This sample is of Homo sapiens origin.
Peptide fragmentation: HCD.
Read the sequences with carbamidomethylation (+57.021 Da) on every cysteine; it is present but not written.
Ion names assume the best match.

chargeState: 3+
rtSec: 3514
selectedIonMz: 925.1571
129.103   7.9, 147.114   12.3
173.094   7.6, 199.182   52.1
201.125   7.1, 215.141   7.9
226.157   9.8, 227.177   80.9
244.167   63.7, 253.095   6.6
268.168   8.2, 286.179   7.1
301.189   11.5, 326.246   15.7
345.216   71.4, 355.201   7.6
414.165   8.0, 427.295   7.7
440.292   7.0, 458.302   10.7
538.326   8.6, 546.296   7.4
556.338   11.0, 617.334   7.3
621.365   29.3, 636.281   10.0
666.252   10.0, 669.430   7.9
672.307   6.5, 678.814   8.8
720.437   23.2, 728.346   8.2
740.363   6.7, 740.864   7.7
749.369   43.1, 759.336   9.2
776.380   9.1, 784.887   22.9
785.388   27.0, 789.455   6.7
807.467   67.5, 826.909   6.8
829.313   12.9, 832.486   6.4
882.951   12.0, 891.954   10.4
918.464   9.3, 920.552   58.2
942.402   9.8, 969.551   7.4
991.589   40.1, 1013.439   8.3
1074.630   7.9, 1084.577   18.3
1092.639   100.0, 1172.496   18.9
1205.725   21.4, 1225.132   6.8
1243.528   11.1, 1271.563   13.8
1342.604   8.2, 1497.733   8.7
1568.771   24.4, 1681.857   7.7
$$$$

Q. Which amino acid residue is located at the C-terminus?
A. Lysine [K].

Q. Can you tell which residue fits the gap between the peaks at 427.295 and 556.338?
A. Gap: 129.043 | Match: glutamate (E) | Residue mass: 129.043

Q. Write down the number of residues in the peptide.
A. Peptide length = 25 residues.

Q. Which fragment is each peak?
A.
1092.639 → y10+
227.177 → b2+
345.216 → y3+
807.467 → y7+
244.167 → y2+
920.552 → y8+
199.182 → a2+
749.369 → b13++
991.589 → y9+
621.365 → y5+
785.388 → b14++ isotope
1568.771 → b14+
720.437 → y6+
784.887 → b14++
1205.725 → y11+
1084.577 → b9+
326.246 → b3+
147.114 → y1+
882.951 → b16-H2O++
556.338 → b5+
458.302 → y4+
891.954 → b16++
226.157 → y2-H2O+
918.464 → b17-H2O++
776.380 → b14-NH3++
1497.733 → b13+
538.326 → b5-H2O+
268.168 → int. AIT-H2O
414.165 → int. DPSN
129.103 → y1-H2O+
215.141 → int. IT
1074.630 → y10-H2O+
669.430 → b6+
740.864 → b13-NH3++
1681.857 → b15+
427.295 → b4+
173.094 → int. TA
969.551 → b8+
286.179 → int. AIT
201.125 → int. VT
440.292 → y4-H2O+
740.363 → b13-H2O++
789.455 → y7-H2O+
253.095 → int. HD
832.486 → b7+

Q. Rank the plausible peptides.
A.
  LLVTELYHDPSNDAITALSVYLTPK: 90%

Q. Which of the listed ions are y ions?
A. y1, y2, y3, y4, y5, y6, y7, y8, y9, y10 and y11.

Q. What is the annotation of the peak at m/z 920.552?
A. Peak m/z 920.552 -> y8+: the last 8 residues (LSVYLTPK), charge 1+.

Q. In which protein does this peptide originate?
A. BTB/POZ domain-containing protein KCTD3 (KCTD3, Q9Y597), residues 354 to 378.